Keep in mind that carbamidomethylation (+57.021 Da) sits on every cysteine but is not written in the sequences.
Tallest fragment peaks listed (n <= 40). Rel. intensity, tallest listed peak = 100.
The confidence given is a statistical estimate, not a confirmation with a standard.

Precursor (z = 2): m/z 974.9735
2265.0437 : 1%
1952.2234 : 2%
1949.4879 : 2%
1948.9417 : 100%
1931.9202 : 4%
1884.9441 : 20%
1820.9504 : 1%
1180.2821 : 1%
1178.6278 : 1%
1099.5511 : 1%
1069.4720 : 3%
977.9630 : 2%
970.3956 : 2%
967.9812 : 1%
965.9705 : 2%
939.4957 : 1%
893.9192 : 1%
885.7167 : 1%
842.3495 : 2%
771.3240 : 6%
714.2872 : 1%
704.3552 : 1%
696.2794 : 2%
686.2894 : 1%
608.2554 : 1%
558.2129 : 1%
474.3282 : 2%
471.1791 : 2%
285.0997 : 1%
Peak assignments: 474.33 [y4], 1178.63 [y11], 285.10 [b2], 471.18 [b3], 558.21 [b4], 771.32 [b6], 608.26 [b11(2+)], 965.97 [prec-18(2+)], 1948.94 [prec]
Match: M(+15.99)HWSNVGGLCGM(+15.99)ILTLK
Confidence in the match: 0.90
Also possible: nothing close
Elemental formula: C84H137N23O24S3; Calculated monoisotopic mass: 1947.9369 Da; Error: -2.3 ppm; Bonds covered: 6 of 16

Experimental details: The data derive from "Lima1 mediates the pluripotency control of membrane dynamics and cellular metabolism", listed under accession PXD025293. Sample origin: Mus musculus. Experimental condition: treatment: proximity-dependent biotinylation of Lima1 interactors; extract: anti-biotin antibody enrichment of biotinylated peptides. Digestion enzyme: trypsin. Tandem mass spectra were obtained on timsTOF Pro. These are deconvoluted peaks, so an ion of higher charge, the precursor included, can appear at its 1+ m/z.